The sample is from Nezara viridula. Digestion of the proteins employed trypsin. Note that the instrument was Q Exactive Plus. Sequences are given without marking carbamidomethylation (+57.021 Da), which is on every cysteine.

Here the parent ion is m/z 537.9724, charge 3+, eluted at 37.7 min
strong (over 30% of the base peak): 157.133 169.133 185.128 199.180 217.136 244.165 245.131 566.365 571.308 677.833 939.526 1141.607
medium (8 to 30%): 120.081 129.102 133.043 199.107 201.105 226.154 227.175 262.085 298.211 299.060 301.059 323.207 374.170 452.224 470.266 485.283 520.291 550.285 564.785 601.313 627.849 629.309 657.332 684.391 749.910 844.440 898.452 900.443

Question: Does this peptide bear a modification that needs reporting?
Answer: No, none.

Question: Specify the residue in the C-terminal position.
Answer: That is lysine (K).

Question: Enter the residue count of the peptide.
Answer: 14 residues.

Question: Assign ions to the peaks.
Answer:
571.308 → y10++
217.136 → a2+
244.165 → y2+
245.131 → b2+
1141.607 → y10+
627.849 → y11++
749.910 → y13++
129.102 → y1-H2O+
226.154 → y2-H2O+
684.391 → y12++
844.440 → y7+
601.313 → y5+

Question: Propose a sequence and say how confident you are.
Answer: IMILPTVKDEDLPK - secure, 99%